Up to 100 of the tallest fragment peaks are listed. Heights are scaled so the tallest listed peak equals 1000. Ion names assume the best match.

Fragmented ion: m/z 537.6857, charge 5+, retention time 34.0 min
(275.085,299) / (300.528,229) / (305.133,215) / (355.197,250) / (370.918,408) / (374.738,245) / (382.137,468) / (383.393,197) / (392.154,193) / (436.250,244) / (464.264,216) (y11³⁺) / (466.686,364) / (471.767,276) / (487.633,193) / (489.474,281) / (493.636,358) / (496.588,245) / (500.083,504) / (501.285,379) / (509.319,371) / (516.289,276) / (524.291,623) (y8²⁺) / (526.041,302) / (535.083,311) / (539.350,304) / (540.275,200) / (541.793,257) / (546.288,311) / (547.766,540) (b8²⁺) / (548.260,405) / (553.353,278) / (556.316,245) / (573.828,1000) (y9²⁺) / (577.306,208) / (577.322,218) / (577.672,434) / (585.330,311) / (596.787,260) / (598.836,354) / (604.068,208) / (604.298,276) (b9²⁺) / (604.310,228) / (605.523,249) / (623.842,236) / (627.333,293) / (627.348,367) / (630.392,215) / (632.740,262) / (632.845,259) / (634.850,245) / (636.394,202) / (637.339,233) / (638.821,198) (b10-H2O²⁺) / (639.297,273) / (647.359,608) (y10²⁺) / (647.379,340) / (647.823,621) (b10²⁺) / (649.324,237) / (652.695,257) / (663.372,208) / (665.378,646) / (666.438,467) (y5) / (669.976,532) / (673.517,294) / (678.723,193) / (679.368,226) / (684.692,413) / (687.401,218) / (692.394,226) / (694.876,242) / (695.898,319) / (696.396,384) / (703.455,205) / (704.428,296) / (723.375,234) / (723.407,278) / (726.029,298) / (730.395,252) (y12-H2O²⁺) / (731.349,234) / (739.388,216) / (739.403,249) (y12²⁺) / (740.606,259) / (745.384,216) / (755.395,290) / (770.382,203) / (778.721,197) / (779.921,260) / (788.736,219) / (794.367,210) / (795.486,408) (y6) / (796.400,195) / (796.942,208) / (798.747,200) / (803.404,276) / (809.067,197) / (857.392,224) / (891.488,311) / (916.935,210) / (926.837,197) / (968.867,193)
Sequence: KWWDNLNHLSPFVDHEKIHRL (90%)
Modified residues: none
Theoretical neutral mass: 2683.3772 Da
Precursor error: +5.6 ppm
Matched intensity: 18%
Backbone bonds with an ion: 8 of 20
Protein match: Isopentenyl-diphosphate Delta-isomerase 1 (Idi1, P58044)
Location: 207-227
Neutral mass: 2683.392 Da
Residues whose order the peaks leave open: K1-H8, D14-H15, K17-L21

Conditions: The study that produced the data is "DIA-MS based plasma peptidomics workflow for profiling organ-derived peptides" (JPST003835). Species sampled: Mus musculus. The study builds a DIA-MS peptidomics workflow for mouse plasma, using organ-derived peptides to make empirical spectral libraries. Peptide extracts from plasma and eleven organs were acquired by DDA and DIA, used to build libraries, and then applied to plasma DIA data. Conditions of this sample: material: liver; extract: endogenous peptide extract. No protease was used to prepare these peptides. The instrument used was timsTOF HT.